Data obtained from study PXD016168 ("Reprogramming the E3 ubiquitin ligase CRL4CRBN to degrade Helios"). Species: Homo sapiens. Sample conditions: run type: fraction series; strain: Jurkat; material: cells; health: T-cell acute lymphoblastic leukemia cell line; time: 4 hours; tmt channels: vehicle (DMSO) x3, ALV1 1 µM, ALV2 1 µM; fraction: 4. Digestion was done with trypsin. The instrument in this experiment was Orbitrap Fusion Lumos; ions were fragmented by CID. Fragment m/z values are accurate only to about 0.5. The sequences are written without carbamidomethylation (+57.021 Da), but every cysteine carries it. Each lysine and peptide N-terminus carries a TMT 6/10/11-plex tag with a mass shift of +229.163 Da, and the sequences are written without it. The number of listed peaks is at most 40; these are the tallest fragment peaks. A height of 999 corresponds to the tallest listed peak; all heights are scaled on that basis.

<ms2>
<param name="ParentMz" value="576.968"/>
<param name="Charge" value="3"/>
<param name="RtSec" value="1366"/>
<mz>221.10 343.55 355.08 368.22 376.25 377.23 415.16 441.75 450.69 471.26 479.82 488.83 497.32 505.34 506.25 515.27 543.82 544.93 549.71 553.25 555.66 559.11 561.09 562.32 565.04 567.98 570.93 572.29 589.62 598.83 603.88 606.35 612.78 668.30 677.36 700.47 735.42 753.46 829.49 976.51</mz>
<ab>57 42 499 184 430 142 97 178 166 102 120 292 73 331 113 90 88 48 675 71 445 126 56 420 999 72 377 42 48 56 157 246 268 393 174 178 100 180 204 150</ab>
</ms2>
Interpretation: QLTQEM[+15.9949]M[+15.9949]TEK
Probability: 99%
Mods: oxidation on M6 and oxidation on M7
Molecular formula: C66[13C]8H127N15[15N]2O25S2
Intensity explained: 55%
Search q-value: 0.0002
From protein: Kinectin (KTN1, Q86UP2)
Residues: 357-366
Organism: Homo sapiens
Order not fixed by the main ion series: Q1-L2
Fragment annotation:
376.25,y_1
377.23,y_1 iso1
415.16,b_5++
441.75,y_5-H2O++
450.69,y_5++
471.26,b_2
479.82,b_6-H2O++
488.83,b_6++
505.34,y_2
506.25,y_2 iso1
515.27,y_6++
553.25,b_7-H2O++
562.32,b_7++
572.29,b_3
603.88,b_8-H2O++
606.35,y_3
612.78,b_8++
668.30,b_9-H2O++
677.36,b_9++ or y_9-H2O++
700.47,b_4
735.42,y_4-H2O
753.46,y_4
829.49,b_5
976.51,b_6